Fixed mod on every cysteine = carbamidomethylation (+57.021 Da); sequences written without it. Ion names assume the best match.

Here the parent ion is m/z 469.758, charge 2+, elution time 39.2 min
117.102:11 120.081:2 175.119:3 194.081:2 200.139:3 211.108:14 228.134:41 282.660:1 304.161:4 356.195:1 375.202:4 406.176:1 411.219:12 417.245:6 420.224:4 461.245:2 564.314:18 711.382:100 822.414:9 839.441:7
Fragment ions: y1 +R = 175.119, y2 +E = 304.161, y3 +I = 417.245, y4 +F = 564.314, y4^2 = 282.660, y5 +F = 711.382, y5^2 = 356.195, y6 +Q = 839.441, y6^2 = 420.224, b2 +VQ = 228.134, b3 +F = 375.202, y6-NH3 = 822.414, y6-H2O^2 = 411.219, b2-NH3 = 211.108, a2 = 200.139, p-NH3^2 = 461.245, immonium F = 120.081
Interpretation: VQFFIER (prob. 99%)
Mods: none; Chemical formula: C45H67N11O11; Monoisotopic mass: 937.5022 Da; Measured neutral mass: 937.501 Da

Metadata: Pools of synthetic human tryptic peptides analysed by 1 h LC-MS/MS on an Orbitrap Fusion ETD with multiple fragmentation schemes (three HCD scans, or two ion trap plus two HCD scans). Fragmentation | HCD. The peptides are synthetic standards.